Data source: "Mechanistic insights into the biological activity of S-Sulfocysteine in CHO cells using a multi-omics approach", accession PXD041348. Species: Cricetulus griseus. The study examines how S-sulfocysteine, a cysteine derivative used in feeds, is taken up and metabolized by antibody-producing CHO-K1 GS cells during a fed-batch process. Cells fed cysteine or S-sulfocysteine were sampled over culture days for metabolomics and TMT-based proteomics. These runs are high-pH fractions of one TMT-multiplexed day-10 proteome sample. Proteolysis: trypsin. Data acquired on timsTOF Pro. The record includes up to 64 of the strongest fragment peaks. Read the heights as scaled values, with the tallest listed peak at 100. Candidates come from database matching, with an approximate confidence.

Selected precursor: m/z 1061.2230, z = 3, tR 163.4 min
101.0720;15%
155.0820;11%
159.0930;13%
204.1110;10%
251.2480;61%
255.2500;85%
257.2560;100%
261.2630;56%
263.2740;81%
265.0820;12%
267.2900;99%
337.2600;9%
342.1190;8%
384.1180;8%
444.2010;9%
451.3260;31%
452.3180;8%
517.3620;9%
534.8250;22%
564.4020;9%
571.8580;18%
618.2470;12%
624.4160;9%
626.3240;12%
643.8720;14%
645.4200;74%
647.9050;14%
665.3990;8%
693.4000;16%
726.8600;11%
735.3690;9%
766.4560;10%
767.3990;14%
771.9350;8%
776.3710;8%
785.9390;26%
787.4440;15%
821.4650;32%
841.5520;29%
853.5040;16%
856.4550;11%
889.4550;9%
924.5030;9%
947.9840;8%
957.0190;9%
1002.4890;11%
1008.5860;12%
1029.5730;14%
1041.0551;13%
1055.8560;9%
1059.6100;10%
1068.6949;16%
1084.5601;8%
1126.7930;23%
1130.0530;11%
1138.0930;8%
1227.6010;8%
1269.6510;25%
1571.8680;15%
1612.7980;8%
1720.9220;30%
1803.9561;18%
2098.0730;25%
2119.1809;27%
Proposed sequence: [+304.2071]-VLQPVQVGC[+57.0215]VWAAEAANC[+57.0215]ASSDLK[+304.2071] [fairly confident]
Calculated mass: 3180.6557 Da
Precursor mass error: -2.7 ppm
Share of listed intensity explained: 23%
Bond coverage: 11 of 23
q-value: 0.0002
Stretches of unproven order: V1-L2, P4-V5, Q6-V7, G8-A13, E14-A15, A16-N17, C18-A19, S21-D22
Assignments: 451.3260 = y1 | 564.4020 = y2 | 766.4560 = y4 | 853.5040 = y5 | 1084.5601 = y7 | 1269.6510 = y9 | 735.3690 = y11++ | 517.3620 = b2 | 645.4200 = b3 | 841.5520 = b5 | 1068.6949 = b7 | 2098.0730 = b17 | 626.3240 = y9-H2O++ | 726.8600 = y11-NH3++ | 101.0720 = Imm-Q | 159.0930 = Imm-W